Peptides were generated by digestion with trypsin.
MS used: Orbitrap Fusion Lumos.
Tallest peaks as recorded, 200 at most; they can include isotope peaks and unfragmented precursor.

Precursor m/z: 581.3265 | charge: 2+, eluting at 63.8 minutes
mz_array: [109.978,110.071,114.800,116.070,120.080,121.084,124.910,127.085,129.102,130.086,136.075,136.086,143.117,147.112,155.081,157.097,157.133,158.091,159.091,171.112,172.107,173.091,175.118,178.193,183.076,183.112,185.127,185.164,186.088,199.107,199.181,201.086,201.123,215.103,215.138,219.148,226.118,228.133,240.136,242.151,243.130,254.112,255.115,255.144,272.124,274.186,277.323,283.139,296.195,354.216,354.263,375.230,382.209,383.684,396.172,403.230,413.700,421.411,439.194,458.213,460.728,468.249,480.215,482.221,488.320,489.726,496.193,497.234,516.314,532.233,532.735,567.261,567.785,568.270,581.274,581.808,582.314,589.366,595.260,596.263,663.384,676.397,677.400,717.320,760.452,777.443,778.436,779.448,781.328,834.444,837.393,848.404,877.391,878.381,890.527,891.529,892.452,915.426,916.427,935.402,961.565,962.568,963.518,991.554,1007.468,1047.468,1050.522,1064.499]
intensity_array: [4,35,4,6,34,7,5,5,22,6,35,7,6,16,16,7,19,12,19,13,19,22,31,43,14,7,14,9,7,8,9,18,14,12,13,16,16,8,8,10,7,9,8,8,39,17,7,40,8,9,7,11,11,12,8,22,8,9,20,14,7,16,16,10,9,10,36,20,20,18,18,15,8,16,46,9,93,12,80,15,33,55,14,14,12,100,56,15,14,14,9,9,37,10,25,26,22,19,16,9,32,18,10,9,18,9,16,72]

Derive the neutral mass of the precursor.
1160.638 Da, the result of (m/z minus 1.00728) times 2.

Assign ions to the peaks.
- y1-NH3, 158.091
- a2, 173.091
- y1, 175.118
- b2-H2O, 183.076
- b2, 201.086
- b3-H2O, 254.112
- b3, 272.124
- y3, 375.230
- b5-H2O, 468.249
- y4, 488.320
- y5, 589.366
- y6, 676.397
- y6 13C, 677.400
- y7, 777.443
- y8, 890.527
- y8 13C, 891.529
- y9, 961.565
- y9 13C, 962.568

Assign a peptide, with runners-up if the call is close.
EAALTSTISLR
Estimated confidence: 99%

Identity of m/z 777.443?
The peak at m/z 777.443 is y7: the last 7 residues (TSTISLR), charge 1+.

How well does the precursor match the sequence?
Using the theoretical m/z of 581.3273, one obtains an error of -1.4 ppm.

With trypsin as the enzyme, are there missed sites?
Count: 0.